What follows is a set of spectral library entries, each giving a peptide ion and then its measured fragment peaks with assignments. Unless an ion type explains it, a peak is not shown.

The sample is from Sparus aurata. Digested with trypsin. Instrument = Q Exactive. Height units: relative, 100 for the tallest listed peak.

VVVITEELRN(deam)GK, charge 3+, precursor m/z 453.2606
(102.055,5) (immonium E)
(129.102,21) (y(1)-H2O)
(130.086,5) (y(1)-NH3)
(147.112,8) (y(1))
(171.148,100) (a(2))
(185.164,57) (internal VI-CO)
(187.143,34) (internal IT-CO)
(197.127,10) (internal IT-H2O)
(199.143,44) (b(2))
(203.101,6) (internal TE-CO)
(204.133,14) (y(2))
(213.158,18) (internal VI)
(215.138,18) (internal IT)
(231.096,5) (internal TE)
(298.211,3) (b(3))
(359.200,4) (y(6)²⁺)
(423.716,3) (y(7)²⁺)
(474.241,28) (y(8)²⁺)
(521.777,4) (y(9)-H2O²⁺)
(530.782,19) (y(9)²⁺)
(571.312,3) (y(5)-NH3)
(580.316,15) (y(10)²⁺)
(588.343,9) (y(5))
(717.385,14) (y(6))
(846.426,19) (y(7))
(929.463,5) (y(8)-H2O)
(930.456,6) (y(8)-NH3)
(947.473,66) (y(8))
(1060.556,11) (y(9))
Confidence in the match: high

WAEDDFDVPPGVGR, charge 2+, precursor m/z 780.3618
(120.080,31) (immonium F)
(155.081,4) (internal PG)
(159.091,26) (immonium W)
(169.133,13) (internal VP-CO)
(173.091,7) (internal AE-CO)
(175.118,13) (y(1))
(197.127,8) (internal VP)
(201.086,4) (internal AE)
(230.127,13) (a(2))
(232.139,5) (y(2))
(258.122,15) (b(2))
(378.127,4) (internal DDF)
(387.163,5) (b(3))
(388.228,5) (y(4))
(485.279,10) (y(5))
(502.190,4) (b(4))
(565.305,7) (y(6)-NH3)
(582.332,100) (y(6))
(681.399,30) (y(7))
(796.426,18) (y(8))
(943.493,13) (y(9))
(1058.519,10) (y(10))
(1173.546,12) (y(11))
(1302.587,13) (y(12))
(1373.623,7) (y(13))
Confidence in the match: high

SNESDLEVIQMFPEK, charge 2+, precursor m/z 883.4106
(129.102,100) (y(1)-H2O)
(130.086,31) (y(1)-NH3)
(147.112,56) (y(1))
(185.055,18) (b(2)-NH3)
(202.081,57) (b(2))
(314.097,25) (b(3)-NH3)
(331.122,28) (b(3))
(373.206,92) (y(3))
(520.275,37) (y(4))
(762.348,14) (y(6)-NH3)
(779.373,23) (y(6))
(892.453,34) (y(7))
(991.531,24) (y(8))
(1120.566,15) (y(9))
(1435.707,17) (y(12))
Confidence in the match: fairly high

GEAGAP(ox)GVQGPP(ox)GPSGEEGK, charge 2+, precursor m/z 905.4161
(129.065,5) (internal AG)
(129.102,13) (y(1)-H2O)
(130.085,4) (y(1)-NH3)
(159.075,5) (a(2))
(171.075,14) (internal P(ox)G)
(185.091,5) (internal AP(ox))
(187.070,16) (b(2))
(200.102,7) (internal AGA)
(201.086,4) (internal EA)
(204.133,12) (y(2))
(258.107,15) (b(3))
(270.143,16) (internal P(ox)GV)
(297.117,6) (b(4)-H2O)
(315.128,14) (b(4))
(315.165,5) (y(3)-H2O)
(333.174,7) (y(3))
(358.170,14) (a(5))
(368.155,11) (b(5)-H2O)
(386.165,15) (b(5))
(398.201,24) (internal P(ox)GVQ)
(455.223,10) (internal P(ox)GVQG)
(519.238,7) (y(5))
(627.307,6) (a(8))
(637.291,5) (b(8)-H2O)
(655.303,10) (b(8))
(703.320,18) (y(7))
(712.832,100) (y(15)²⁺)
(760.338,12) (y(8))
(783.360,6) (b(9))
(873.387,22) (y(9))
(970.441,60) (y(10))
(1027.462,78) (y(11))
(1138.497,32) (y(12)-NH3)
(1155.519,15) (y(12))
(1311.606,4) (y(14))
(1312.616,5) (y(14) 13C)
(1406.654,4) (y(15)-H2O)
(1424.658,64) (y(15))
Confidence in the match: fairly high